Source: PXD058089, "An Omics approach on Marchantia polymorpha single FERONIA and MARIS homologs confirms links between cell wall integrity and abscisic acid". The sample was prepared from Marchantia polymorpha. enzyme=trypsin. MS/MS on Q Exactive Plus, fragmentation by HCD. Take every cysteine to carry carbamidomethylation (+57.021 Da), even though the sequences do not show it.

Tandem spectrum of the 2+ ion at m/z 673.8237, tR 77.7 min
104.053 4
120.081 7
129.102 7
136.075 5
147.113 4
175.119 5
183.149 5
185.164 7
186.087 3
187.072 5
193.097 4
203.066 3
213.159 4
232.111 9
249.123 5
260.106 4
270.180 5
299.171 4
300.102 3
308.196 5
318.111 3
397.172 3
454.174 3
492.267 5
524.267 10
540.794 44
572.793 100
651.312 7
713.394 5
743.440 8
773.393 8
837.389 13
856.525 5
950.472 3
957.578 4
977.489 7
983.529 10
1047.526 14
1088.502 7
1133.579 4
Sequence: SDPPIWSEIM[+15.9949]R
Match probability: 99%
Mods: oxidation on M10
Calculated mass: 1345.6336 Da
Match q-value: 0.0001
Measured neutral mass: 1345.633 Da
Fragment assignments:
ion	m/z
immonium M	104.053
y1	175.119
b2	203.066
internal-PPI	308.196
b4	397.172
y8-CH4SO^2	492.267
y8^2	524.267
y9-CH4SO^2	540.794
y9^2	572.793
y5	651.312
y6-CH4SO	773.393
y6	837.389
y7	950.472
y8-CH4SO	983.529
y8	1047.526